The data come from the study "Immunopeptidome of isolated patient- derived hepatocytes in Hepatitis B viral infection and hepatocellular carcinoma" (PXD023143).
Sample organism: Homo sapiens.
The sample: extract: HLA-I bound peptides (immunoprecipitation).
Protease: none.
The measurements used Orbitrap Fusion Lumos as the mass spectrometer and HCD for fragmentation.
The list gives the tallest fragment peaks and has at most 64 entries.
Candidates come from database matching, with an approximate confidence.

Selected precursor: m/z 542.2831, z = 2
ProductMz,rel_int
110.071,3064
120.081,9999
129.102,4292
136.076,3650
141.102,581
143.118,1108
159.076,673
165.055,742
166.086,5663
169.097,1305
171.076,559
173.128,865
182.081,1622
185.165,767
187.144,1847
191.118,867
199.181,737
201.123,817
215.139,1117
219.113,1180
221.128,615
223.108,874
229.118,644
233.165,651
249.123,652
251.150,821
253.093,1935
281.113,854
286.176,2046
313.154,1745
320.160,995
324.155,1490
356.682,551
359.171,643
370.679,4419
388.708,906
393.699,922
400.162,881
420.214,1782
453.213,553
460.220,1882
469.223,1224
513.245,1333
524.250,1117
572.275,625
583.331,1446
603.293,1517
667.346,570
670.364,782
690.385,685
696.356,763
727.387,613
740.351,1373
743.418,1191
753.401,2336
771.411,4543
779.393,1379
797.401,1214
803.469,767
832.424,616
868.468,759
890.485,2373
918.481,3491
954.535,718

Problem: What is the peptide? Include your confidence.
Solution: GLNRAASTFF
Assignment confidence: confident

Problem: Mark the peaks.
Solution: 120.081 imm(F), 143.118 a2, 166.086 y1, 313.154 y2, 572.275 y5, 583.331 b6, 670.364 b7, 743.418 a8, 753.401 b8-H2O, 771.411 b8, 890.485 a9, 918.481 b9